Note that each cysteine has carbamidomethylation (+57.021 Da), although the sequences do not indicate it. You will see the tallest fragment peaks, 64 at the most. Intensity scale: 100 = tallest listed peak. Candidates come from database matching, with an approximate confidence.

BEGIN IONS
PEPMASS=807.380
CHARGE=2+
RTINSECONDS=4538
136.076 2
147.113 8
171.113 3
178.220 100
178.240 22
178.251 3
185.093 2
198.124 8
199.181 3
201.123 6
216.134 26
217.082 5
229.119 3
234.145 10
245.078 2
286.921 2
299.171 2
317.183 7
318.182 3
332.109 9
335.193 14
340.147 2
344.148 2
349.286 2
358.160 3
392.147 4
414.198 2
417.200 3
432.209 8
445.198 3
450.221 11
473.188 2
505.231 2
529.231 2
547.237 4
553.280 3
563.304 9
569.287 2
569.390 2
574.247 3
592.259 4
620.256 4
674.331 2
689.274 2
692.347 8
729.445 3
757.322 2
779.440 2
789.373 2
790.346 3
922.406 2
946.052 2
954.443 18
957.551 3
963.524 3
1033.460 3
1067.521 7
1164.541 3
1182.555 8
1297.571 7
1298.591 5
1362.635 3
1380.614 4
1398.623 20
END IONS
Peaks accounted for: 147.113 = y1, 234.145 = y2, 335.193 = y3, 450.221 = y4, 563.304 = y5, 692.347 = y6, 954.443 = y8, 1067.521 = y9, 1182.555 = y10, 1297.571 = y11, 1398.623 = y12, 216.134 = b2, 317.183 = b3, 432.209 = b4, 547.237 = b5, 922.406 = b8, 1164.541 = b10, 1380.614 = b12, 674.331 = y6-H2O, 790.346 = y7-NH3, 198.124 = b2-H2O, 299.171 = b3-H2O, 414.198 = b4-H2O, 529.231 = b5-H2O, 789.373 = b7-H2O, 1033.460 = b9-H2O, 201.123 = int DL-CO, 217.082 = int TD, 229.119 = int DL, 245.078 = int DE, 332.109 = int TDD, 340.147 = int DEL-H2O, 344.148 = int DDL, 358.160 = int DEL, 392.147 = int FDE, 417.200 = int LDTS, 473.188 = int DELD, 505.231 = int LFDE
Rank 1: SKTDDLFDELDTSK 0.99
Formula: C68H108N16O29
Monoisotopic mass: 1612.7468 Da
Share of listed intensity explained: 56%
Bonds covered: 11 of 13
Stretches of unproven order: S1-K2, F7-D8

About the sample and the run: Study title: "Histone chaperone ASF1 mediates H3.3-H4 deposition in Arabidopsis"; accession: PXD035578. Source species: Arabidopsis thaliana. Co-immunoprecipitation of epitope-tagged ASF1 from young inflorescences; urea digestion with Lys-C and trypsin; C18 desalting; 140 min nano-LC gradient on an in-house ReproSil C18 column; Orbitrap Fusion/Lumos MS/MS. Sample details: strain: Col-0; method: IP-MS, 140 min gradient, Orbitrap. For digestion, trypsin was used. Fragmentation was carried out by HCD.